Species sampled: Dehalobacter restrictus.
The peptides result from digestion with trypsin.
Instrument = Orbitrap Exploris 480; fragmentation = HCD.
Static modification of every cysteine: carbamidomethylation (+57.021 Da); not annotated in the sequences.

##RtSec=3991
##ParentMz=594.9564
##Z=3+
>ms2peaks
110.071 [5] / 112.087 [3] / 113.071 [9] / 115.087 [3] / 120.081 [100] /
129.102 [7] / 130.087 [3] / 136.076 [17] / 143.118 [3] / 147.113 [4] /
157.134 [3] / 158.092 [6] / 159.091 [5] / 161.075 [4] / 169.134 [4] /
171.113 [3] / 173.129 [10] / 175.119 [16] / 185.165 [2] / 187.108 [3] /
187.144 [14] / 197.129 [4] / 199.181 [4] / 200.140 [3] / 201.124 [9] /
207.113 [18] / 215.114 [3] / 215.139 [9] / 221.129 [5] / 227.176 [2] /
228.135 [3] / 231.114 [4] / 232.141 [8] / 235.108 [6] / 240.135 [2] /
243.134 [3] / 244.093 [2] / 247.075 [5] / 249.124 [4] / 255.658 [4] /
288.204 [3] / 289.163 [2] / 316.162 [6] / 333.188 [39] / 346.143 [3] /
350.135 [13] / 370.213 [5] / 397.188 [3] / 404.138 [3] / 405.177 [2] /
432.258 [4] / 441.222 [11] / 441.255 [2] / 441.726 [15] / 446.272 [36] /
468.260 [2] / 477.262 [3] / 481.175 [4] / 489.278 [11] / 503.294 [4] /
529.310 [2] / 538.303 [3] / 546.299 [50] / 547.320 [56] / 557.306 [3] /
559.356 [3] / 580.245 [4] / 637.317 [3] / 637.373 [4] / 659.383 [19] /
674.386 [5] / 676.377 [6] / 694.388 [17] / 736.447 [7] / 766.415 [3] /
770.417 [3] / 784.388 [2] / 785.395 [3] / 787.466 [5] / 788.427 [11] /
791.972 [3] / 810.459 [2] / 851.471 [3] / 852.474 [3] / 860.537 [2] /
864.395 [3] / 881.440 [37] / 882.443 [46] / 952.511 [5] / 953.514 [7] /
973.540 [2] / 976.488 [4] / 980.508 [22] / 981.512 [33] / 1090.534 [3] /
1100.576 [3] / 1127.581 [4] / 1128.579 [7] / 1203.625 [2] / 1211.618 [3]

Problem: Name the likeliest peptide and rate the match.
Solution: AYDMVLNGMELGGGSIR (prob. 99%)

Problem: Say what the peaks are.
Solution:
y6	546.299
y7	659.383
a2	207.113
imm(Y)	136.076
y1	175.119
b3	350.135
y8	788.427
y5	489.278
b2	235.108
y1-NH3	158.092
b4	481.175
y4	432.258
b5	580.245
y10	976.488
int(LGG)	228.135
y11	1090.534
int(DMV)	346.143
y2	288.204
y8-H2O	770.417
imm(R-NH3)	112.087
b8	864.395
y12	1203.625

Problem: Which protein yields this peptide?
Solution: Aspartate--tRNA(Asp/Asn) ligase (aspS, A0A857DHC8), residues 474 to 490.

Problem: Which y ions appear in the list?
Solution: y1, y2, y4, y5, y6, y7, y8, y10, y11 and y12.

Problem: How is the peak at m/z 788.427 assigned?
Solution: Identity of m/z 788.427: y8 - the last 8 residues (ELGGGSIR), charge 1+.

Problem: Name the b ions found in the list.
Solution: b2, b3, b4, b5 and b8.